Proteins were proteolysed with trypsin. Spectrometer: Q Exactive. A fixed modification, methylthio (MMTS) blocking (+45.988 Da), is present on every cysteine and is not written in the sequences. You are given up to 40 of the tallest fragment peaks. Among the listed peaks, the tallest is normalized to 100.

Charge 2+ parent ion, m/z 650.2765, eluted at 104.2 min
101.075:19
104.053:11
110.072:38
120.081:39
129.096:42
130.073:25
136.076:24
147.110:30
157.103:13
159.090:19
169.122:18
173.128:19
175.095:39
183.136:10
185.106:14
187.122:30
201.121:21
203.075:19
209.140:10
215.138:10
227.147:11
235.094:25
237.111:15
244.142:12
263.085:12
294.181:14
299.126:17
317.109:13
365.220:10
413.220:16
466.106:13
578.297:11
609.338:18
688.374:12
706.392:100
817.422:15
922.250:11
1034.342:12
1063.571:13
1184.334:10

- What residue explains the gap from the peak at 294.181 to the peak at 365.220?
  A gap of 71.039 fits alanine (A), residue mass 71.037.

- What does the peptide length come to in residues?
  11 amino acid residues.

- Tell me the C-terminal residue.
  Residue: lysine (K).

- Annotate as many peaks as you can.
  294.18: y2, 365.22: y3, 609.34: y5, 706.39: y6, 317.11: b3, 466.11: b4, 817.42: y7-NH3, 413.22: int. PPFA, 120.08: Imm-F

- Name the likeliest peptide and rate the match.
  * DSNCQPPFAFK: 99%

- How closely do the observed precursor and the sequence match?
  By calculation the m/z is 650.2785, which means an error of -3.0 ppm.

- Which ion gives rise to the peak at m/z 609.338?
  The signal at m/z 609.338 is annotated y5: the last 5 residues (PFAFK), charge 1+.